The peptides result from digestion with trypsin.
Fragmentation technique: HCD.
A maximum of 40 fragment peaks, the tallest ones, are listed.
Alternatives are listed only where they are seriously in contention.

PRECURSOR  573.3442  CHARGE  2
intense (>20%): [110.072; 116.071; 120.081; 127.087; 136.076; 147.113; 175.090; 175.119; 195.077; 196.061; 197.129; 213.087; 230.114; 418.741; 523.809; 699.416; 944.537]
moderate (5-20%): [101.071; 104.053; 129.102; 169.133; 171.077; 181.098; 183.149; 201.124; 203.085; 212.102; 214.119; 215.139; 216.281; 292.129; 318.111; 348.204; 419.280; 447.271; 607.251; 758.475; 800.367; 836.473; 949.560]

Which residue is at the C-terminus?
Arginine (R)

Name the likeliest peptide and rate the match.
VPLHPNTVLR - confident, 99%

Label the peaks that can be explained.
Imm-H (110.072); a2 (169.133); y1 (175.119); b2 (197.129); internal PLH (348.204); y7++ (418.741); a4 (419.280); b4 (447.271); y9++ (523.809); y6 (699.416); y7 (836.473); y8 (949.560)

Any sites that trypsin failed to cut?
None.

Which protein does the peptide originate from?
Zymogen granule membrane protein 16 (ZG16, O60844, Homo sapiens), residues 131 to 140 (other genes whose proteins hold it: 1).